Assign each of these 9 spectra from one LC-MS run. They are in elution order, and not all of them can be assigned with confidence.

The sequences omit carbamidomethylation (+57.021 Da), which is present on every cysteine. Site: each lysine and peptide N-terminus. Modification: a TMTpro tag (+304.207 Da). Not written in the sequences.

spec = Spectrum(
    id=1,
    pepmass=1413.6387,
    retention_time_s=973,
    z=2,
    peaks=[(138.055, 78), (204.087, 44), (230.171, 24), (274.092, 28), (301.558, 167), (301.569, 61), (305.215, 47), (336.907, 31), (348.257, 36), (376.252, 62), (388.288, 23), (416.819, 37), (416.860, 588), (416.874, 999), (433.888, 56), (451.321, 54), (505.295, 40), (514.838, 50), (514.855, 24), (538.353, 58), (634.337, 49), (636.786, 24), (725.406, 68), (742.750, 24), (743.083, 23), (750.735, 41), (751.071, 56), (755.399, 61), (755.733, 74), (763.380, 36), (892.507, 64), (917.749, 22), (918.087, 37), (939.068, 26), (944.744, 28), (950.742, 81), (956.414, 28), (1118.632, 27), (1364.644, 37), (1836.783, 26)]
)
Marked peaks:
- 451.321: y1
- 538.353: y2
- 892.507: y5
- 376.252: b1
- 505.295: b2
- 634.337: b3
- 763.380: b4
- 348.257: a1
- 305.215: cleaved tag
What it could be:
1) AEEEGGSEEEGSDRS[Phospho]PQESK via the M+1 peak, probability 0.60
2) AEEEGGSEEEGS[Phospho]DRSPQESK via the M+1 peak, probability 0.15
3) AEEEGGS[Phospho]EEEGSDRSPQESK via the M+1 peak, probability 0.10

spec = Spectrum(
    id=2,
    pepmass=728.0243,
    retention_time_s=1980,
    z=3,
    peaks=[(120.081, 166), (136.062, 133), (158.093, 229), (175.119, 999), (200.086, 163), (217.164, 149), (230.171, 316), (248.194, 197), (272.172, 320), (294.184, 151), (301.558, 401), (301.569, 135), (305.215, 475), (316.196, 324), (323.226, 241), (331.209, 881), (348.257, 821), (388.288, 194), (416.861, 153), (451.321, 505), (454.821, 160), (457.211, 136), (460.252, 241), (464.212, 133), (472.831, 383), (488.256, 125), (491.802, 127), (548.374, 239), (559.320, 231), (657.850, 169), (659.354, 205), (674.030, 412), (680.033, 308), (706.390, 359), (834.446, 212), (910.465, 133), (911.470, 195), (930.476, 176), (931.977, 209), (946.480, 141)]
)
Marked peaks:
- 175.119: y1
- 331.209: y3
- 460.252: y4
- 559.320: y5
- 706.390: y6
- 834.446: y7
- 158.093: y1-NH3
- 316.196: b3-H3PO4++
- 120.081: F immonium
- 305.215: cleaved tag
What it could be:
1) RTS[Phospho]M[Oxidation]GGTQQQFVEGVR via the M+1 peak, probability 0.50
2) RT[Phospho]SM[Oxidation]GGTQQQFVEGVR via the M+1 peak, probability 0.25
3) RTSM[Oxidation]GGT[Phospho]QQQFVEGVR via the M+1 peak, probability 0.15

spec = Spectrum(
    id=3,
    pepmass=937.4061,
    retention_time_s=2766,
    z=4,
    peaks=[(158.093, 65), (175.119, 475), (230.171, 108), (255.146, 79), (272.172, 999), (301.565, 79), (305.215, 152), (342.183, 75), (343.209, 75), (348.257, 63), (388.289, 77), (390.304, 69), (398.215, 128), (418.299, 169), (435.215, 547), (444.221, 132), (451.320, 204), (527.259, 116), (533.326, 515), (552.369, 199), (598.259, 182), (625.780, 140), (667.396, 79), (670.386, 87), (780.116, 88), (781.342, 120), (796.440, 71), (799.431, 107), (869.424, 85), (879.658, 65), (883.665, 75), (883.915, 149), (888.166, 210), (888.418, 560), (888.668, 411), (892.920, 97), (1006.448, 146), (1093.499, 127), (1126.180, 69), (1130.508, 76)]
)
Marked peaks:
- 175.119: y1
- 272.172: y2
- 781.342: y6
- 418.299: b1
- 533.326: b2
- 670.386: b3
- 799.431: b4
- 158.093: y1-NH3
- 255.146: y2-NH3
- 398.215: y4-H3PO4
- 527.259: y5-H3PO4
- 342.183: y6-H3PO4++
- 869.424: y8-H3PO4
- 435.215: y8-H3PO4++
- 625.780: y11-H3PO4++
- 390.304: a1
- 305.215: cleaved tag
What it could be:
1) LDHELS[Phospho]LDRESEAGTGSSEHEDGEREGS[Phospho]PR via the M+1 peak, probability 0.40
2) LDHELSLDRES[Phospho]EAGTGSSEHEDGEREGS[Phospho]PR via the M+1 peak, probability 0.15
3) LDHELSLDRESEAGTGS[Phospho]SEHEDGEREGS[Phospho]PR via the M+1 peak, probability 0.15
4) LDHELSLDRESEAGTGSS[Phospho]EHEDGEREGS[Phospho]PR via the M+1 peak, probability 0.10

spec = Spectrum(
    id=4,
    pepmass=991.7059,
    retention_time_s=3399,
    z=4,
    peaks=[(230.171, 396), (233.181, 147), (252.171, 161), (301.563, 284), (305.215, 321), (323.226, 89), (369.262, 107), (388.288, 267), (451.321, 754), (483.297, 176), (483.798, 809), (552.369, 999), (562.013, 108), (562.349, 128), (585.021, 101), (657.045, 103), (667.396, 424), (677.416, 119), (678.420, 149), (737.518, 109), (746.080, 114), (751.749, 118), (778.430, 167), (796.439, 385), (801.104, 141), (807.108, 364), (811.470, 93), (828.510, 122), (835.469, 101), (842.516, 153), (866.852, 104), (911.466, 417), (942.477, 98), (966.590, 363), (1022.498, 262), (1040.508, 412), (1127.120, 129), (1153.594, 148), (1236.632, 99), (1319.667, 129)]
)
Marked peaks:
- 451.321: y1
- 552.369: y2
- 667.396: y3
- 796.439: y4
- 911.466: y5
- 1040.508: y6
- 1153.594: y7
- 737.518: b1
- 369.262: b1++
- 966.590: b3
- 483.798: b3++
- 842.516: b7++
- 562.013: b7+++
- 778.430: y4-H2O
- 1022.498: y6-H2O
- 1236.632: y8-H3PO4
- 562.349: KE internal
- 305.215: cleaved tag
What it could be:
1) KNDGVKES[Phospho]S[Phospho]ES[Phospho]TNTT[Phospho]IEDEDTK, probability 0.15
2) KNDGVKESS[Phospho]ES[Phospho]T[Phospho]NTT[Phospho]IEDEDTK, probability 0.10
3) KNDGVKES[Phospho]S[Phospho]EST[Phospho]NTT[Phospho]IEDEDTK, probability 0.10
4) KNDGVKES[Phospho]SES[Phospho]T[Phospho]NTT[Phospho]IEDEDTK, probability 0.10

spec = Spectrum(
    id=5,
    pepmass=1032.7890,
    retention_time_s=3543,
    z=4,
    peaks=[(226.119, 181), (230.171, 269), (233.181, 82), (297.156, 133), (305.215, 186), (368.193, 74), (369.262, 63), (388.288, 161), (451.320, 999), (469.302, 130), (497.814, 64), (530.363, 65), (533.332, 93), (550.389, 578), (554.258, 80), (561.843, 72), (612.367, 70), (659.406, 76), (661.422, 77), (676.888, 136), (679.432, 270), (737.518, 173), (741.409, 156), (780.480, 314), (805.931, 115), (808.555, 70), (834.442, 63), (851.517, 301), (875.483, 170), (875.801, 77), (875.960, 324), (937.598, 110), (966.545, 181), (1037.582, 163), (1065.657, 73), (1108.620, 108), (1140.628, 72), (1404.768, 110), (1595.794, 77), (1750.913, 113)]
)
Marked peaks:
- 451.320: y1
- 550.389: y2
- 679.432: y3
- 780.480: y4
- 851.517: y5
- 966.545: y6
- 1037.582: y7
- 1108.620: y8
- 1404.768: y11
- 737.518: b1
- 369.262: b1++
- 808.555: b2
- 937.598: b3
- 469.302: b3++
- 497.814: b4++
- 1065.657: b5
- 533.332: b5++
- 561.843: b6++
- 612.367: b7++
- 676.888: b8++
- 741.409: b9++
- 805.931: b10++
- 834.442: b11++
- 661.422: y3-H2O
- 1750.913: b12-H3PO4
- 875.960: b12-H3PO4++
- 1140.628: b14-H3PO4++
- 226.119: PQ internal
- 297.156: PQA internal
- 368.193: PQAA internal
- 530.363: PK internal
- 554.258: PQAAAD internal
- 659.406: PKE internal
- 875.483: PKESE internal
- 305.215: cleaved tag
What it could be:
1) KAEGAGTEEEGT[Phospho]PKESEPQAAADATEVK via the M+1 peak, probability 0.98

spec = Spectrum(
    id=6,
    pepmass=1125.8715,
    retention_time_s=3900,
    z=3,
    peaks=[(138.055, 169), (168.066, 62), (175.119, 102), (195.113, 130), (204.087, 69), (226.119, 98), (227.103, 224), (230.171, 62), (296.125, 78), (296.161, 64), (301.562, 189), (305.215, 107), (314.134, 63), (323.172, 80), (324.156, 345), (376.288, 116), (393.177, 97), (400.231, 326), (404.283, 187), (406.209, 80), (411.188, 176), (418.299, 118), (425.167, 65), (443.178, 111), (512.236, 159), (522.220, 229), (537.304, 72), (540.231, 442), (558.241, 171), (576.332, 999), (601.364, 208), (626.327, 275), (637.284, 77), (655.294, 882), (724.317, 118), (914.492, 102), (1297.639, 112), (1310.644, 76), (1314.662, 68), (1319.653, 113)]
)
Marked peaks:
- 175.119: y1
- 400.231: y3
- 626.327: y5
- 404.283: b1
- 576.332: b3
- 376.288: a1
- 323.172: PPQ internal
- 324.156: PEP internal
- 537.304: PPQTL internal
- 305.215: cleaved tag
What it could be:
1) VGDPPQTLPEEPM[Oxidation]EVQGAERTS[Phospho]PEPQR via the M+1 peak, probability 0.35
2) VGDPPQT[Phospho]LPEEPM[Oxidation]EVQGAERTSPEPQR via the M+1 peak, probability 0.20
3) VGDPPQTLPEEPM[Oxidation]EVQGAERT[Phospho]SPEPQR via the M+1 peak, probability 0.05

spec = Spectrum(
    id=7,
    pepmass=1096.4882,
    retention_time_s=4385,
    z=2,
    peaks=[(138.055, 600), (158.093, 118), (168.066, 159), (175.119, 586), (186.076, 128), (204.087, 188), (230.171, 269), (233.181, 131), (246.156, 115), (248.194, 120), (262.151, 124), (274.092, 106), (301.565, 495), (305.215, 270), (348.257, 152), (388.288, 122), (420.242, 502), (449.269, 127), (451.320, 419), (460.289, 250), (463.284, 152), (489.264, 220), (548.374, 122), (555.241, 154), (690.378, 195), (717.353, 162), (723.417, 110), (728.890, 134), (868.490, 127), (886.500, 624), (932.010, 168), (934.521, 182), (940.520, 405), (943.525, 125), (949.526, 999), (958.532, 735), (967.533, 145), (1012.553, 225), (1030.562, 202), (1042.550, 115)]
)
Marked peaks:
- 175.119: y1
- 246.156: y2
- 460.289: y4
- 690.378: y6
- 886.500: y8
- 449.269: b2
- 158.093: y1-NH3
- 868.490: y8-H2O
- 1042.550: y10-H3PO4
- 305.215: cleaved tag
What it could be:
1) GSLS[Phospho]RS[Phospho]SS[Phospho]PVTELTAR, probability 0.55
2) GSLS[Phospho]RSS[Phospho]S[Phospho]PVTELTAR, probability 0.10
3) GSLSRS[Phospho]S[Phospho]S[Phospho]PVTELTAR, probability 0.10

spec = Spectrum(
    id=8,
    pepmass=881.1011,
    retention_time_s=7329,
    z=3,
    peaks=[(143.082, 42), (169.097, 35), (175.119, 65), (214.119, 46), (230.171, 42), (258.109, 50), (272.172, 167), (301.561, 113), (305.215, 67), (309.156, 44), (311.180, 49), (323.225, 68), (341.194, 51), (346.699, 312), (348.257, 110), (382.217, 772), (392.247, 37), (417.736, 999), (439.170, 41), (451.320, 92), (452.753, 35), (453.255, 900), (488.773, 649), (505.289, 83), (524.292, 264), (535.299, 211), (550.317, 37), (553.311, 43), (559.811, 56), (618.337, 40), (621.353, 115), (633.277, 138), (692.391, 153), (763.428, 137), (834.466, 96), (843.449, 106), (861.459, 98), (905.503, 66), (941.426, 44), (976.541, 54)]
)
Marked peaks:
- 175.119: y1
- 272.172: y2
- 439.170: y3
- 633.277: y5
- 392.247: b1
- 550.317: b3
- 621.353: b4
- 692.391: b5
- 763.428: b6
- 834.466: b7
- 905.503: b8
- 976.541: b9
- 341.194: y3-H3PO4
- 535.299: y5-H3PO4
- 941.426: y8-H3PO4
- 214.119: AAA internal
- 258.109: AEG internal
- 305.215: cleaved tag
What it could be:
1) SSAAAAAAAAAEGALLPQT[Phospho]PPS[Phospho]PR via the M+1 peak, probability 0.99

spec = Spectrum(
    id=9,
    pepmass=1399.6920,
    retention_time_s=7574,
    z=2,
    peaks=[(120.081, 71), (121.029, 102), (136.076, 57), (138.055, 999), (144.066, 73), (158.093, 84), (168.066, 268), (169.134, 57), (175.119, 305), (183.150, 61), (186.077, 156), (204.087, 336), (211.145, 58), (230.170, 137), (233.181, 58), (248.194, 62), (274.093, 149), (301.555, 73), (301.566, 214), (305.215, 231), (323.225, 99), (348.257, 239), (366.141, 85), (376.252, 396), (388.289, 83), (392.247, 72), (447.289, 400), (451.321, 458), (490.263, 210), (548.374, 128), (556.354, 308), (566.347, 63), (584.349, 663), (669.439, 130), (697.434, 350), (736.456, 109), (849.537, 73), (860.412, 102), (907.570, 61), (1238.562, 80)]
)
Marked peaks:
- 175.119: y1
- 490.263: y4
- 376.252: b1
- 447.289: b2
- 584.349: b3
- 697.434: b4
- 907.570: b6
- 158.093: y1-NH3
- 860.412: y8-H3PO4
- 348.257: a1
- 556.354: a3
- 669.439: a4
- 183.150: LP-CO internal
- 211.145: LP internal
- 305.215: cleaved tag
What it could be:
1) AAHLPLLT[Phospho]IEPPSDS[Phospho]SVDLSDR via the M+1 peak, probability 0.20
2) AAHLPLLTIEPPS[Phospho]DS[Phospho]SVDLSDR via the M+1 peak, probability 0.15
3) AAHLPLLT[Phospho]IEPPSDSS[Phospho]VDLSDR via the M+1 peak, probability 0.15
4) AAHLPLLTIEPPS[Phospho]DSS[Phospho]VDLSDR via the M+1 peak, probability 0.15

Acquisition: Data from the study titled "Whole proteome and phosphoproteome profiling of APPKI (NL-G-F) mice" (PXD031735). Sample source (organism): Mus musculus. Experimental condition: material: brain. Enzymatic digestion was performed using trypsin. Recorded with HCD fragmentation (instrument: Q Exactive HF).